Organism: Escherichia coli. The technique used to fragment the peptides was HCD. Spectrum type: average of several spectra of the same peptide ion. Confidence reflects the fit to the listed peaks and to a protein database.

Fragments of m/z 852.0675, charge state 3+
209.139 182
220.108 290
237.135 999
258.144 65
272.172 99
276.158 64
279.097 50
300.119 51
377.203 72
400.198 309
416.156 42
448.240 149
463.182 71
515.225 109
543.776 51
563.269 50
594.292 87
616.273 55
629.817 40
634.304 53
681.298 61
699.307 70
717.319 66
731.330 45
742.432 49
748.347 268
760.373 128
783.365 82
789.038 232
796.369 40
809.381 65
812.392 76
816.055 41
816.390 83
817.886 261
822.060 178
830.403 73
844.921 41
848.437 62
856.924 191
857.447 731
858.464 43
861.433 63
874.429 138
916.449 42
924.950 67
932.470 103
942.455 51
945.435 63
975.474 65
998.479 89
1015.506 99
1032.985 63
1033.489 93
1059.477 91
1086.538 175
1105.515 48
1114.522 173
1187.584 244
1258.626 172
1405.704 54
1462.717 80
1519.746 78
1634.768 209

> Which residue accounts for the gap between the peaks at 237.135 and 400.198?
The difference is 163.063, which corresponds to tyrosine (Y), residue mass 163.063.

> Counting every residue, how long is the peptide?
Length: 24 residues.

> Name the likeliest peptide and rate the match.
- VHYDTTLNGGFATAM[Carbamyl]ALNADATEK (0.99)

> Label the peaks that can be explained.
- 209.139: a2
- 237.135: b2
- 258.144: y2-H2O
- 276.158: y2
- 279.097: internal-YD
- 377.203: y3
- 400.198: b3
- 416.156: internal-HYD
- 448.240: y4
- 515.225: b4
- 563.269: y5
- 616.273: b5
- 634.304: y6
- 699.307: b6-H2O
- 717.319: b6
- 748.347: y7
- 812.392: b7-H2O
- 830.403: b7
- 861.433: y8
- 932.470: y9

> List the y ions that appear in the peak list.
y2, y3, y4, y5, y6, y7, y8 and y9.

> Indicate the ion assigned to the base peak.
What appears at m/z 237.135 is b2, namely the first 2 residues (VH), charge 1+.